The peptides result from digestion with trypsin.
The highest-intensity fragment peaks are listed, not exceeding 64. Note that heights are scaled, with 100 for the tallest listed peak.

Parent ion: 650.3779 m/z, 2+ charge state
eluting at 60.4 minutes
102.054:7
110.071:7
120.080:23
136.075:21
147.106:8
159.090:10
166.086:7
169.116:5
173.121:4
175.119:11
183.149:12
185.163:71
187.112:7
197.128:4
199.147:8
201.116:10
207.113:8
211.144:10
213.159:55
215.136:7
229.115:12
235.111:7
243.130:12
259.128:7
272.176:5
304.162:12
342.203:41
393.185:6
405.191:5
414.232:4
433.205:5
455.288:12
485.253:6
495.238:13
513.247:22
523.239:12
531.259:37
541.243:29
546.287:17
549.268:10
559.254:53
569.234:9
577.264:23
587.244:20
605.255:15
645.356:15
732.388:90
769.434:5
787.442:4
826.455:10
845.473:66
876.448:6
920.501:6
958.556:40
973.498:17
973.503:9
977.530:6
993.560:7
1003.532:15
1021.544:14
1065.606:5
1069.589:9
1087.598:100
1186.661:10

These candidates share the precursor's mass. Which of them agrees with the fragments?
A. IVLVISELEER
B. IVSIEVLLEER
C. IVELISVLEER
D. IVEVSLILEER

C, peptide IVELISVLEER. The matched b and y ions number 7 for A, 7 for B, 13 for C and 9 for D.

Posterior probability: 99%
Interpreted peaks: y9 (1087.598), y6 (732.388), a2 (185.163), y7 (845.473), b2 (213.159), b3 (342.203), y8 (958.556), y4 (546.287), y5 (645.356), y2 (304.162), b4 (455.288), y1 (175.119), y10 (1186.661), y9-H2O (1069.589), immonium E (102.054), y3 (433.205), y7-H2O²⁺ (414.232)